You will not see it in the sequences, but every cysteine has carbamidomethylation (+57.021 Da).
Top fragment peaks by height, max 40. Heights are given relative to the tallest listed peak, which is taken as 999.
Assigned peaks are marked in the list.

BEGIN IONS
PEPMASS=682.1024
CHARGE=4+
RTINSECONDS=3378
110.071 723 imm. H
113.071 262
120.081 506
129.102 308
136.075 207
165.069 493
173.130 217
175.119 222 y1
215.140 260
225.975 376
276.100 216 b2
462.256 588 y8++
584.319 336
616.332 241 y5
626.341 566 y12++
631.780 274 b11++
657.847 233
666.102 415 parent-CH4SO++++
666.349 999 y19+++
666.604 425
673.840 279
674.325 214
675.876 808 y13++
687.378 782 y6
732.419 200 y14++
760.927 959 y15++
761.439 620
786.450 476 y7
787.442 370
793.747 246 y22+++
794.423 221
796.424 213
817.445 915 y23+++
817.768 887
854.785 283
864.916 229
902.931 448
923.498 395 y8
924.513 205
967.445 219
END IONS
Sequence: M[+15.9949]QAERPDTM[+15.9949]LGIVSGALHVADVNLR (0.99)
Chemical formula: C114H193N35O38S2
Monoisotopic mass: 2724.3687 Da
Cleavages seen: 12 of 24
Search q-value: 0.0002
Precursor neutral mass: 2724.380 Da

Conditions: Origin (species): Scophthalmus maximus. Conditions of this sample: material: liver lipid droplets; time: 48 hours post-injection; treatment: PBS injection (control). The sample was digested using trypsin. Acquisition: HCD on Q Exactive HF.